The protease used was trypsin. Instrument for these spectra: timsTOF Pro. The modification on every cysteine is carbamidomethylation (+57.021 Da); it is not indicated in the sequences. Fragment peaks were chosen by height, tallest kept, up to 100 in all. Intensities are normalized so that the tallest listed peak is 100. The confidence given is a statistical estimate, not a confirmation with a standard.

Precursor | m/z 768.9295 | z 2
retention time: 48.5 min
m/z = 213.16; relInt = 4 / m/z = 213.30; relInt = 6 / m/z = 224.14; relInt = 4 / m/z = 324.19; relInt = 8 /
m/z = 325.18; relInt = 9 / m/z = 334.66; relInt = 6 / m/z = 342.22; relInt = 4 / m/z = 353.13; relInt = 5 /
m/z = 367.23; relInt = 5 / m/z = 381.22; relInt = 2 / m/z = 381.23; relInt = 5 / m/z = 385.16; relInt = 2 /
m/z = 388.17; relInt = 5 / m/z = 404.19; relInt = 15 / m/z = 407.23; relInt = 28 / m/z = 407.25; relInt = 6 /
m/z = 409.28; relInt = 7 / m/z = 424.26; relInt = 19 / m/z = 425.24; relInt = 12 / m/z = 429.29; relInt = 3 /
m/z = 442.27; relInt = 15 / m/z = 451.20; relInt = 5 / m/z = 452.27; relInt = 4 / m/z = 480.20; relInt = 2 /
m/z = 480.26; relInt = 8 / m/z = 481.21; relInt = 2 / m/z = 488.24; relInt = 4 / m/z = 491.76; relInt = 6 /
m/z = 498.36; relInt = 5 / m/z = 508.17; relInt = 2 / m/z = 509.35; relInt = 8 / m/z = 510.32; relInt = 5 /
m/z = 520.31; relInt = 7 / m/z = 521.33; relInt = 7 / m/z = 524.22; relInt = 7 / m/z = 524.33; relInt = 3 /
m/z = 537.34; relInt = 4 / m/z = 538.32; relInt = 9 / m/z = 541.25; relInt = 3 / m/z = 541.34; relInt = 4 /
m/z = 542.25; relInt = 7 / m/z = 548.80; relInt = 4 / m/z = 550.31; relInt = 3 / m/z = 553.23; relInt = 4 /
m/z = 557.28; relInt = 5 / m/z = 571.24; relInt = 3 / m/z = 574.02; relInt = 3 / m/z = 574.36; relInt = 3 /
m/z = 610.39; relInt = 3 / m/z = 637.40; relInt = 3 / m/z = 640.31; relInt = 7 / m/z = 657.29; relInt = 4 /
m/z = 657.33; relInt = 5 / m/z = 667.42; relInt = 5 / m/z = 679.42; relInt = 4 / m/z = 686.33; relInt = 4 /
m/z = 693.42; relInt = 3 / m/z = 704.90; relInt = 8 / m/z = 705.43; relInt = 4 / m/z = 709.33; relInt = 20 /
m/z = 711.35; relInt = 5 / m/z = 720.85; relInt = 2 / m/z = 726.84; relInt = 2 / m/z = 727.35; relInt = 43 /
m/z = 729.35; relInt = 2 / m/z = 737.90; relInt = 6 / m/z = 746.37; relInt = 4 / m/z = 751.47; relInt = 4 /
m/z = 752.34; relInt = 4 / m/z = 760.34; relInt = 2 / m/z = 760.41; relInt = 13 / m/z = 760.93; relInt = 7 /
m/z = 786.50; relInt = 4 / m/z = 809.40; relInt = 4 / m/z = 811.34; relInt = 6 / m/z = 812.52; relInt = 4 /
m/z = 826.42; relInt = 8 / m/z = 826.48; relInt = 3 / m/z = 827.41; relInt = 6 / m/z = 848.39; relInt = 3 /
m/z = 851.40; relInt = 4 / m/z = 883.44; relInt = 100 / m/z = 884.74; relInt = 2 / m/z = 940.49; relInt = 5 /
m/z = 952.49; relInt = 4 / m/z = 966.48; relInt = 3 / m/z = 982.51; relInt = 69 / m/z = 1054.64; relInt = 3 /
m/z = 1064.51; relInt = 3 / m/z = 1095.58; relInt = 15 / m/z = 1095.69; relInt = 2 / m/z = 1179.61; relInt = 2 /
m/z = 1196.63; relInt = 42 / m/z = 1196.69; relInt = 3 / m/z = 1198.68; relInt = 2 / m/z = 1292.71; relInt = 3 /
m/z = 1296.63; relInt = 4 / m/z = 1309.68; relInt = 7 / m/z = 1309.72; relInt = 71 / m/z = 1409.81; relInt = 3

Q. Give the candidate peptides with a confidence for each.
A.
1. QVLTLVGVSVHNDR, probability 99%

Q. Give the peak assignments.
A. 213.16 = int. VL | 324.19 = b3-NH3 | 404.19 = y3 | 424.26 = b4-H2O | 425.24 = b4-NH3 | 442.27 = b4 | 491.76 = y9 2+ | 524.22 = y4-NH3 | 537.34 = b5-H2O | 538.32 = b5-NH3 | 541.25 = y4 | 637.40 = b6-NH3 | 640.31 = y5 | 693.42 = b7-H2O | 704.90 = y13 2+ | 709.33 = y6-H2O | 727.35 = y6 | 760.41 = precursor-NH3 2+ | 809.40 = y7-NH3 | 826.42 = y7 | 883.44 = y8 | 982.51 = y9 | 1095.58 = y10 | 1179.61 = y11-NH3 | 1196.63 = y11 | 1292.71 = y12-NH3 | 1309.72 = y12

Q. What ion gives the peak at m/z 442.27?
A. The annotation at m/z 442.27 is b4, which stands for the first 4 residues (QVLT), charge 1+.